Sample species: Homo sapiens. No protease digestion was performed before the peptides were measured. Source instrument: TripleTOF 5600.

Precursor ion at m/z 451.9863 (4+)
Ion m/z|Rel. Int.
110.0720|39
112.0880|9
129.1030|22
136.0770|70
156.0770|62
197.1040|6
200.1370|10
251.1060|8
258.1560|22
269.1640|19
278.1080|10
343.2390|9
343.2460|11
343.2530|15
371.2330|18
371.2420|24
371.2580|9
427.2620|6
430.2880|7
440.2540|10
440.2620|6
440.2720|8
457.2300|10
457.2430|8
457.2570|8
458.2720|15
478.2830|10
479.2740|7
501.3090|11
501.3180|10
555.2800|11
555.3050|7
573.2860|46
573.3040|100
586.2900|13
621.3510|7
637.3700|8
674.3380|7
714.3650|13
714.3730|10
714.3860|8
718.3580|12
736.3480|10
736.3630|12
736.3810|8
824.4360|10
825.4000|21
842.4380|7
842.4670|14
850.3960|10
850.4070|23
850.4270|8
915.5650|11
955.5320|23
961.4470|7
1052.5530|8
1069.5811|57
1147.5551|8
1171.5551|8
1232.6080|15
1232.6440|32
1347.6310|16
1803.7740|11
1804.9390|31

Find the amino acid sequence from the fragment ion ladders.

The neutral mass of the precursor (m/z 451.9863, 4+) is 1803.916 Da.

Stepping through the y ions from the C-terminus, beginning from water plus a proton (19.018):
y1 156.0770: +137.0592 = H
y2 269.1640: +113.0870 = L/I
y4 457.2430: +188.0790 = a gap that may be G + M, or S + T (this step gives no order)
y5 586.2900: +129.0470 = E
y6 714.3730: +128.0830 = K
y7 842.4380: +128.0650 = Q
y8 955.5320: +113.0940 = L/I
y9 1069.5811: +114.0491 = N
y10 1232.6440: +163.0629 = Y
What is left from the last y ion to MH+: 572.28 = an unassigned stretch

b ions, from the N-terminus, starting at a proton (1.007):
b2 258.1560: +257.1487 = a gap that may be E + K, or R + T (this step gives no order)
b3 371.2420: +113.0860 = L/I
b4 458.2720: +87.0300 = S
b5 573.3040: +115.0320 = D
b6 736.3630: +163.0590 = Y
b7 850.4070: +114.0440 = N

Combined: [gap 257.1487]LSDYNLQKE[gap 188.0790]LH. These steps give only the mass of each gap. Each L may be isoleucine.

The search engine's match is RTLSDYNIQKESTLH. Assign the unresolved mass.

Gap 257.1487 -> RT (257.149)
Gap 188.0790 -> ST (188.080)
Peptide mass: 1803.912 Da (calculated).

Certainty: near certain
Peak annotations: [(110.07, "imm H"), (112.09, "imm R-NH3"), (136.08, "imm Y"), (156.08, "y1"), (258.16, "b2"), (269.16, "y2"), (343.25, "a3"), (371.24, "b3"), (440.26, "b4-H2O"), (457.24, "y4"), (458.27, "b4"), (555.28, "b5-H2O"), (573.30, "b5"), (586.29, "y5"), (674.34, "y11 2+"), (714.37, "y6"), (718.36, "b12 2+"), (736.36, "b6"), (824.44, "y7-H2O"), (825.40, "y7-NH3"), (842.44, "y7"), (850.41, "b7"), (955.53, "y8"), (1052.55, "y9-NH3"), (1069.58, "y9"), (1232.64, "y10"), (1347.63, "y11")]